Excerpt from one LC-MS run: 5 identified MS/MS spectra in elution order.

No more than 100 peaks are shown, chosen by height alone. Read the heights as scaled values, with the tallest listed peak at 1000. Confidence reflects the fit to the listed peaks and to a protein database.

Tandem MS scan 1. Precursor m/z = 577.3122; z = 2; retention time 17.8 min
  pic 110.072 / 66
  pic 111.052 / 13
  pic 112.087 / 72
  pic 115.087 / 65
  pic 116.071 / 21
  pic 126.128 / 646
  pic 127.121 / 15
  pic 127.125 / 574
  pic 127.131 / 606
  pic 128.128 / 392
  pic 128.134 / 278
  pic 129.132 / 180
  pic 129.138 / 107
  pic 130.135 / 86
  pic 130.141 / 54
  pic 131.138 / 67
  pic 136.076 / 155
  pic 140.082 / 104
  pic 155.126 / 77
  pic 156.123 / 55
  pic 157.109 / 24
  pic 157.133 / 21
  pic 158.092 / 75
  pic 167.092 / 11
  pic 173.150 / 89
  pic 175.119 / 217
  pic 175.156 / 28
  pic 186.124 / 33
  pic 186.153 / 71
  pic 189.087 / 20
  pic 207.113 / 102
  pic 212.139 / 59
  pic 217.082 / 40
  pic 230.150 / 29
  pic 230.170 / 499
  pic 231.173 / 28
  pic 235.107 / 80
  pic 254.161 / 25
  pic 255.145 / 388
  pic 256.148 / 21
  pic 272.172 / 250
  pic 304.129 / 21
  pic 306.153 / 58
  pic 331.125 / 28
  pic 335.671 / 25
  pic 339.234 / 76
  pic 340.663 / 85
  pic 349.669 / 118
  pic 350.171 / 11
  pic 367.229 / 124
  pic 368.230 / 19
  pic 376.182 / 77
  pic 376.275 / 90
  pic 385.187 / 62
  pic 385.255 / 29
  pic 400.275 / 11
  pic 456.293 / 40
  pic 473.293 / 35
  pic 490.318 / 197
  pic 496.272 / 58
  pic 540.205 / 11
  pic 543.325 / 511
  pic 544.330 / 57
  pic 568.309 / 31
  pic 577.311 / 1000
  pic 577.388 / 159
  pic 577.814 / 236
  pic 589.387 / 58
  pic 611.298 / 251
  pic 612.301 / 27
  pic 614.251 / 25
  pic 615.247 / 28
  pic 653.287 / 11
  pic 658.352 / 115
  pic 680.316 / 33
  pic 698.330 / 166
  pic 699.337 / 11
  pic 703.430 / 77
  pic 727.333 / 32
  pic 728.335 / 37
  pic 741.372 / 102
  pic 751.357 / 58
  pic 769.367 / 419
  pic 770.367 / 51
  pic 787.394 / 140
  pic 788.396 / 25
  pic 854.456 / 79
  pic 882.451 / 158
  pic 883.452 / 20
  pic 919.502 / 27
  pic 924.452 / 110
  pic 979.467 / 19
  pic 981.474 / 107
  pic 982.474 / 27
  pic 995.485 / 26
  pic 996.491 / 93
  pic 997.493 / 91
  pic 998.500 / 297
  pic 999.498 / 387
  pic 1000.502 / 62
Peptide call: [TMT6plex]-HEDSAIPR
Posterior probability: 0.99
Assigned peaks: 175.119 = y1 | 272.172 = y2 | 385.255 = y3 | 456.293 = y4 | 543.325 = y5 | 658.352 = y6 | 787.394 = y7 | 367.229 = b1 | 496.272 = b2 | 611.298 = b3 | 698.330 = b4 | 349.669 = b4^2 | 769.367 = b5 | 385.187 = b5^2 | 882.451 = b6 | 157.109 = y1-H2O | 158.092 = y1-NH3 | 254.161 = y2-H2O | 255.145 = y2-NH3 | 680.316 = b4-H2O | 340.663 = b4-H2O^2 | 751.357 = b5-H2O | 376.182 = b5-H2O^2 | 339.234 = a1 | 741.372 = a5 | 854.456 = a6 | 568.309 = parent-H2O^2 | 577.311 = parent^2 | 110.072 = Imm-H | 112.087 = Imm-R-NH3 | 230.170 = tag ion | 126.128 = reporter ion | 127.121 = reporter ion | 127.125 = reporter ion | 127.131 = reporter ion | 128.128 = reporter ion | 128.134 = reporter ion | 129.132 = reporter ion | 129.138 = reporter ion | 130.135 = reporter ion | 130.141 = reporter ion | 131.138 = reporter ion | 231.173 = tag ion 13C | 256.148 = y2-NH3 13C | 350.171 = b4^2 13C | 368.230 = b1 13C | 544.330 = y5 13C | 577.814 = parent^2 13C | 612.301 = b3 13C | 699.337 = b4 13C | 770.367 = b5 13C | 788.396 = y7 13C | 883.452 = b6 13C

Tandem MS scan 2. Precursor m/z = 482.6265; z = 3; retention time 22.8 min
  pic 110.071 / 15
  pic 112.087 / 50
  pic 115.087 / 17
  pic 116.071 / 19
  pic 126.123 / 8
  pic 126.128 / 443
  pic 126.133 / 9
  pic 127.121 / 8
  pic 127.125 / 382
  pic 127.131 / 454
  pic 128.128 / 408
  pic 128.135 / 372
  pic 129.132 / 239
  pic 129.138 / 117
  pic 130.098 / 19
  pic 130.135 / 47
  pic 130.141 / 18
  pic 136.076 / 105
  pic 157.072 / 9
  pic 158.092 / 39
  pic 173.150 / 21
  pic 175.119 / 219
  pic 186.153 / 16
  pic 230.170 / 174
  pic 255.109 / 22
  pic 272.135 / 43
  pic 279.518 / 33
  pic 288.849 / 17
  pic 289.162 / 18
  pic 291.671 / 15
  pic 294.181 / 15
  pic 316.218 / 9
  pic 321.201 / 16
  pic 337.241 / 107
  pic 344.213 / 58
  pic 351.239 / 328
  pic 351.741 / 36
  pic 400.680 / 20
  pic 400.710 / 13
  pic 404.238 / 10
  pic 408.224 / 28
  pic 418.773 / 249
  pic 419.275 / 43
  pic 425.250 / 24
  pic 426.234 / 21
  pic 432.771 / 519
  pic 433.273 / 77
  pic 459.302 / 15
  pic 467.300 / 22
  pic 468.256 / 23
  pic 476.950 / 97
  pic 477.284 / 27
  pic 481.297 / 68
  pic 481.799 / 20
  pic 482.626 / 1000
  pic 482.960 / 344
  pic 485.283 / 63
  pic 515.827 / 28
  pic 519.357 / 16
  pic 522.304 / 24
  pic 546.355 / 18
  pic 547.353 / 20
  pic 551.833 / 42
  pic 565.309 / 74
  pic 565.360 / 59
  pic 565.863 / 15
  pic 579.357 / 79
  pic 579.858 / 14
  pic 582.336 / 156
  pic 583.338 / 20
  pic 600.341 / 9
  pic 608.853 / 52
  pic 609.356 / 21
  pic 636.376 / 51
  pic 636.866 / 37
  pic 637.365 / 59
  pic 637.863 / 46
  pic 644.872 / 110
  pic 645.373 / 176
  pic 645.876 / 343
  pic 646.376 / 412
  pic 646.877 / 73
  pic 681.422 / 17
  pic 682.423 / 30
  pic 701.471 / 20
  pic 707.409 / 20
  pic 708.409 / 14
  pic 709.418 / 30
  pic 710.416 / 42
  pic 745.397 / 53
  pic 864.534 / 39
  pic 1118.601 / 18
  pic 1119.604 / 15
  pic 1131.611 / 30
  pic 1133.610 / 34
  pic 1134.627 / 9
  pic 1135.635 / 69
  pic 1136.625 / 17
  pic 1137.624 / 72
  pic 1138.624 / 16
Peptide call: [TMT6plex]-NK[TMT6plex]YPPVNR
Posterior probability: 0.99
Assigned peaks: 175.119 = y1 | 289.162 = y2 | 485.283 = y4 | 582.336 = y5 | 291.671 = y5^2 | 745.397 = y6 | 551.833 = y7^2 | 344.213 = b1 | 701.471 = b2 | 351.239 = b2^2 | 864.534 = b3 | 432.771 = b3^2 | 579.357 = b6^2 | 636.376 = b7^2 | 158.092 = y1-NH3 | 272.135 = y2-NH3 | 468.256 = y4-NH3 | 565.309 = y5-NH3 | 316.218 = a1 | 476.950 = parent-NH3^3 | 482.626 = parent^3 | 294.181 = int(PPV) | 408.224 = int(PPVN) | 112.087 = Imm-R-NH3 | 136.076 = Imm-Y | 230.170 = tag ion | 126.123 = reporter ion | 126.128 = reporter ion | 126.133 = reporter ion | 127.121 = reporter ion | 127.125 = reporter ion | 127.131 = reporter ion | 128.128 = reporter ion | 128.135 = reporter ion | 129.132 = reporter ion | 129.138 = reporter ion | 130.135 = reporter ion | 130.141 = reporter ion | 351.741 = b2^2 13C | 433.273 = b3^2 13C | 477.284 = parent-NH3^3 13C | 482.960 = parent^3 13C | 579.858 = b6^2 13C | 583.338 = y5 13C

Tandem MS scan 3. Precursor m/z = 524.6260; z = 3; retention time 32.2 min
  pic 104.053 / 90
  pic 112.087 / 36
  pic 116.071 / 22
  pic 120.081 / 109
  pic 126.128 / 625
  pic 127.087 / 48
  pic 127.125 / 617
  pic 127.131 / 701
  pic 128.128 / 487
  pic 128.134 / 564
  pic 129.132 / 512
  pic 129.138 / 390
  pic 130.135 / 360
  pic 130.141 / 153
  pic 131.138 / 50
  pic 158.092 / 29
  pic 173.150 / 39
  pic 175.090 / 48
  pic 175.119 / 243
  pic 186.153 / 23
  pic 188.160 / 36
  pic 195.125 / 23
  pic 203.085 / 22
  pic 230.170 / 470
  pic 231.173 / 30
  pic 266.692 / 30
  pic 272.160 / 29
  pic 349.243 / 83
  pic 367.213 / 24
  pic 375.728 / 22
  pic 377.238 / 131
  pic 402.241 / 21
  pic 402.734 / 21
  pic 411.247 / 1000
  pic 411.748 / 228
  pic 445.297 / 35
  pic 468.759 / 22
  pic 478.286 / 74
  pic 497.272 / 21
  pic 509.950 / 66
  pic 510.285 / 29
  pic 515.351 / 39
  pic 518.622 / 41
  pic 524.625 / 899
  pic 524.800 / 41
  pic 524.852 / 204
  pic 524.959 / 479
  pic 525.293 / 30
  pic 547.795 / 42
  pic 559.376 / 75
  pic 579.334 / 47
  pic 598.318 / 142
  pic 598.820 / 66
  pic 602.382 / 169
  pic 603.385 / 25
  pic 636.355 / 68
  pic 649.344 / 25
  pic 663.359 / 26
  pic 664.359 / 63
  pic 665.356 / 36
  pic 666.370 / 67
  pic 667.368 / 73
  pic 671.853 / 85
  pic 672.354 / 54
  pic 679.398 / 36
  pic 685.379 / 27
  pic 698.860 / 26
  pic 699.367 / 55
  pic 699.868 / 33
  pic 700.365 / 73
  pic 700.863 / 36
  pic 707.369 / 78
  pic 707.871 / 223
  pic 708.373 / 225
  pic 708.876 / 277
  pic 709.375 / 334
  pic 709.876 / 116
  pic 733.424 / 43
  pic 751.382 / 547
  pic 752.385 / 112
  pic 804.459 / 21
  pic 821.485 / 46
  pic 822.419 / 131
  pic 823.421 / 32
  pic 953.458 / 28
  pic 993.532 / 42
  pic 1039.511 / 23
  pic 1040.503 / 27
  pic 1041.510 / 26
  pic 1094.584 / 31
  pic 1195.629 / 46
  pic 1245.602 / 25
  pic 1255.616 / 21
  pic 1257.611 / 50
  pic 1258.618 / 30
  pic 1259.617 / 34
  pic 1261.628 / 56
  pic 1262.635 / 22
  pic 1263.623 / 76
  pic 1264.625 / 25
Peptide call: [TMT6plex]-FTTGDAMSK[TMT6plex]R
Posterior probability: 0.99
Assigned peaks: 175.119 = y1 | 266.692 = y2^2 | 375.728 = y4^2 | 821.485 = y5 | 411.247 = y5^2 | 468.759 = y6^2 | 993.532 = y7 | 497.272 = y7^2 | 1094.584 = y8 | 547.795 = y8^2 | 1195.629 = y9 | 598.318 = y9^2 | 377.238 = b1 | 478.286 = b2 | 579.334 = b3 | 636.355 = b4 | 751.382 = b5 | 822.419 = b6 | 953.458 = b7 | 158.092 = y1-NH3 | 515.351 = y2-NH3 | 602.382 = y3-NH3 | 733.424 = y4-NH3 | 367.213 = y4-NH3^2 | 804.459 = y5-NH3 | 402.241 = y5-H2O^2 | 402.734 = y5-NH3^2 | 349.243 = a1 | 518.622 = parent-H2O^3 | 524.625 = parent^3 | 175.090 = int(AM-CO) | 203.085 = int(AM) | 445.297 = int(SK[TMT6plex]) | 104.053 = Imm-M | 112.087 = Imm-R-NH3 | 120.081 = Imm-F | 230.170 = tag ion | 126.128 = reporter ion | 127.125 = reporter ion | 127.131 = reporter ion | 128.128 = reporter ion | 128.134 = reporter ion | 129.132 = reporter ion | 129.138 = reporter ion | 130.135 = reporter ion | 130.141 = reporter ion | 131.138 = reporter ion | 231.173 = tag ion 13C | 411.748 = y5^2 13C | 524.959 = parent^3 13C | 525.293 = parent^3 13C2 | 598.820 = y9^2 13C | 603.385 = y3-NH3 13C | 752.385 = b5 13C | 823.421 = b6 13C

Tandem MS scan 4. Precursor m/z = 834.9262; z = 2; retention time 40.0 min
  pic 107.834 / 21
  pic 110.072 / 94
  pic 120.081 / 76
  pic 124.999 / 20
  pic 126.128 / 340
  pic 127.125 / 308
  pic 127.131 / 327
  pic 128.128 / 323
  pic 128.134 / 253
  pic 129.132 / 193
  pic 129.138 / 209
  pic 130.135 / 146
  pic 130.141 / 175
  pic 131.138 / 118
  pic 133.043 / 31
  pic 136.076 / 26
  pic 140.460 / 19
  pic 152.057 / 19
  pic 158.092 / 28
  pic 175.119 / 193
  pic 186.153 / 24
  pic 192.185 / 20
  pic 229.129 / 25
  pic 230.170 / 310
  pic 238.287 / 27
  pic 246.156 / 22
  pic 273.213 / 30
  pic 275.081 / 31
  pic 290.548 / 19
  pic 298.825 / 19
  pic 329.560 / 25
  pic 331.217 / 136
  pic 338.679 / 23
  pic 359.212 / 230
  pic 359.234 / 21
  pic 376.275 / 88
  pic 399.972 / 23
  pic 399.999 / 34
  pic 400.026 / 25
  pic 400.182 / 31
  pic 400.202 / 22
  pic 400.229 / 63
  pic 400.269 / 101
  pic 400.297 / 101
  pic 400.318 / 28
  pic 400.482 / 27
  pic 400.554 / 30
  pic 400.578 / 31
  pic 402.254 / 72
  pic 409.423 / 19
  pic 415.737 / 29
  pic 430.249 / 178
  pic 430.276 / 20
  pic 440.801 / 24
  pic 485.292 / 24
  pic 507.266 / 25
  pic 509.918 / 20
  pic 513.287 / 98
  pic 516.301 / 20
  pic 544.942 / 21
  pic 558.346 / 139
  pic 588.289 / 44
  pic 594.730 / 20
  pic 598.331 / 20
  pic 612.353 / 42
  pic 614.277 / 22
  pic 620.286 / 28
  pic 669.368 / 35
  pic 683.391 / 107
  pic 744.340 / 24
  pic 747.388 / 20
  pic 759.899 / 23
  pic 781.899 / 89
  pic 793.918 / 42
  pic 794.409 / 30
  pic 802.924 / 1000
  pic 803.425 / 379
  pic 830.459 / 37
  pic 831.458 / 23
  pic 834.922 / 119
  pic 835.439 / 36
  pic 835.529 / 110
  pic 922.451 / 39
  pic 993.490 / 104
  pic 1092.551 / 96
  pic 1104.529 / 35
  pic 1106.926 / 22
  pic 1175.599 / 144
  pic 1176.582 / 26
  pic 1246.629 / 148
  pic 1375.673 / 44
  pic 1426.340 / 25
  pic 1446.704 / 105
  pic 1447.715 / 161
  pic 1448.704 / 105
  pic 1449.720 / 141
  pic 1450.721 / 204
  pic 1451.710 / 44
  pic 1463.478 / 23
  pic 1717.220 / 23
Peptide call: [TMT6plex]-EAM[Oxidation]VAFC[Carbamidomethyl]NAAIAR
Posterior probability: 0.99
Assigned peaks: 175.119 = y1 | 246.156 = y2 | 359.234 = y3 | 430.276 = y4 | 922.451 = y8 | 993.490 = y9 | 1092.551 = y10 | 359.212 = b1 | 430.249 = b2 | 747.388 = b5 | 158.092 = y1-NH3 | 229.129 = y2-NH3 | 598.331 = y6-NH3 | 1175.599 = y11-CH4SO | 1246.629 = y12-CH4SO | 513.287 = b3-CH4SO | 612.353 = b4-CH4SO | 683.391 = b5-CH4SO | 830.459 = b6-CH4SO | 1104.529 = b8-CH4SO | 331.217 = a1 | 402.254 = a2 | 802.924 = parent-CH4SO^2 | 834.922 = parent^2 | 120.081 = Imm-F | 133.043 = Imm-C(cam) | 230.170 = tag ion | 126.128 = reporter ion | 127.125 = reporter ion | 127.131 = reporter ion | 128.128 = reporter ion | 128.134 = reporter ion | 129.132 = reporter ion | 129.138 = reporter ion | 130.135 = reporter ion | 130.141 = reporter ion | 131.138 = reporter ion | 803.425 = parent-CH4SO^2 13C | 831.458 = b6-CH4SO 13C

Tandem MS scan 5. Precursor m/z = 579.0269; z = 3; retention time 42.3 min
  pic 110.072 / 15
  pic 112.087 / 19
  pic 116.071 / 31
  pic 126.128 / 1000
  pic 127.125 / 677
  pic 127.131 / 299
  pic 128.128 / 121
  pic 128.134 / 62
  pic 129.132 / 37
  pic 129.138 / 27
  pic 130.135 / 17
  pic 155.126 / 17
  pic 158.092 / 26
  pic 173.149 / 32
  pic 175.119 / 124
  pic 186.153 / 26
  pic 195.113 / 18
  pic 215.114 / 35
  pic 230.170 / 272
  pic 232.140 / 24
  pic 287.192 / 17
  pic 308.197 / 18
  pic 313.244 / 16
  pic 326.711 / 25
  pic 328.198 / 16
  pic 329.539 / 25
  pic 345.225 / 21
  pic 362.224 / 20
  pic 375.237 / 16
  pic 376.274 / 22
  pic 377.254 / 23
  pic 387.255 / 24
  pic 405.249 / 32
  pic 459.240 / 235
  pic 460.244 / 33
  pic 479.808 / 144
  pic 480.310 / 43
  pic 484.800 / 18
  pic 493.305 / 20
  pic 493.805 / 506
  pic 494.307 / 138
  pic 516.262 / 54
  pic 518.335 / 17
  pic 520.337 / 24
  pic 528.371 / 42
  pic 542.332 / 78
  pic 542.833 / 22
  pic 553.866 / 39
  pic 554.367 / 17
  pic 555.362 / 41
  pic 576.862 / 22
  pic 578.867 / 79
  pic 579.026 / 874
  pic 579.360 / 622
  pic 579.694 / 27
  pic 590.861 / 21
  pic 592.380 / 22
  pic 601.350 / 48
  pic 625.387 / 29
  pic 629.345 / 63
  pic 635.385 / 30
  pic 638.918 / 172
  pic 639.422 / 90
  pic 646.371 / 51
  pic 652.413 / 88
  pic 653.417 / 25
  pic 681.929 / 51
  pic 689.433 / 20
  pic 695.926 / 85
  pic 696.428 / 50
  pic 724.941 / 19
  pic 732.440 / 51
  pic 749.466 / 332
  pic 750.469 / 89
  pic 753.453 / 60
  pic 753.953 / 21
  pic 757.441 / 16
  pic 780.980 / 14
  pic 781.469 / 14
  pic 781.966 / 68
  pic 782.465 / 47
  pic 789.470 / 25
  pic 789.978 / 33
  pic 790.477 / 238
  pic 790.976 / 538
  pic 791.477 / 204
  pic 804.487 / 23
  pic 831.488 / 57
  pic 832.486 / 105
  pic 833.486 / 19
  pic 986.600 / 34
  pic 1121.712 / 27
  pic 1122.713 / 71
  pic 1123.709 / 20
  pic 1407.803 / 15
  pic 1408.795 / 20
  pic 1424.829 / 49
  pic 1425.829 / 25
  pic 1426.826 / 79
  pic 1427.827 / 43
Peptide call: [TMT6plex]-GGDGLK[TMT6plex]PPPIIGR
Posterior probability: 0.99
Assigned peaks: 175.119 = y1 | 232.140 = y2 | 345.225 = y3 | 555.362 = y5 | 652.413 = y6 | 326.711 = y6^2 | 749.466 = y7 | 375.237 = y7^2 | 553.866 = y8^2 | 638.918 = y10^2 | 724.941 = y12^2 | 287.192 = b1 | 459.240 = b3 | 516.262 = b4 | 629.345 = b5 | 986.600 = b6 | 493.805 = b6^2 | 542.332 = b7^2 | 590.861 = b8^2 | 695.926 = b10^2 | 780.980 = b12^2 | 158.092 = y1-NH3 | 215.114 = y2-NH3 | 328.198 = y3-NH3 | 635.385 = y6-NH3 | 732.440 = y7-NH3 | 484.800 = b6-H2O^2 | 601.350 = a5 | 579.026 = parent^3 | 195.113 = int(PP) | 308.197 = int(PPI) | 405.249 = int(PPPI) | 518.335 = int(PPPII) | 528.371 = int(GLK[TMT6plex]) | 112.087 = Imm-R-NH3 | 230.170 = tag ion | 126.128 = reporter ion | 127.125 = reporter ion | 127.131 = reporter ion | 128.128 = reporter ion | 128.134 = reporter ion | 129.132 = reporter ion | 129.138 = reporter ion | 130.135 = reporter ion | 460.244 = b3 13C | 494.307 = b6^2 13C | 542.833 = b7^2 13C | 554.367 = y8^2 13C | 579.360 = parent^3 13C | 579.694 = parent^3 13C2 | 639.422 = y10^2 13C | 653.417 = y6 13C | 696.428 = b10^2 13C | 750.469 = y7 13C

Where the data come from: The sample is from Rattus norvegicus. The proteins had been digested by trypsin. Acquisition: HCD on Q Exactive.